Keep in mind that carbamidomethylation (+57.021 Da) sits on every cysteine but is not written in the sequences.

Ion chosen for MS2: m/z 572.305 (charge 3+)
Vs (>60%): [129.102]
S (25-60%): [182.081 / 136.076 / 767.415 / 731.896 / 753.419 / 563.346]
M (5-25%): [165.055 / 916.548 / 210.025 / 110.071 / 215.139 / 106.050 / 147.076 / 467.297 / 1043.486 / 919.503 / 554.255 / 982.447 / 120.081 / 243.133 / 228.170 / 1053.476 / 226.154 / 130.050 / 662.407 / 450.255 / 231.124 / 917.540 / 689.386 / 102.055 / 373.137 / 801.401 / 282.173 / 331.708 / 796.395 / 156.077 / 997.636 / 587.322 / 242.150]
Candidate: RHGVIVAADSRATAGAY
Certainty: fairly confident, 90%
Other possibilities: none
Modifications: none
Molecular formula: C73H119N25O23
Monoisotopic mass: 1713.8911 Da
Matched intensity: 42%
From protein: Proteasome subunit beta type-5 (PSMB5, P28074)
Protein positions: 68-84
Ions assigned:
mz,ion
110.071,immonium H
136.076,immonium Y
182.081,y1
242.150,int VAA
282.173,b5²⁺
331.708,b6²⁺
450.255,b4
563.346,b5
662.407,b6
731.896,b15²⁺
767.415,b16²⁺
796.395,y8
919.503,b9
982.447,y10
1053.476,y11

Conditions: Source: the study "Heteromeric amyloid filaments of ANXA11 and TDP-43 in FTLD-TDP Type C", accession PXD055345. Sample species: Homo sapiens. Conditions of this sample: material: prefrontal cortex, sarkosyl-insoluble filament extract; clinical group: FTLD-TDP type C; extract: sarkosyl-insoluble, chymotrypsin digest; fraction: 4. The peptides result from digestion with chymotrypsin. Fragmentation: HCD; instrument: Q Exactive Plus.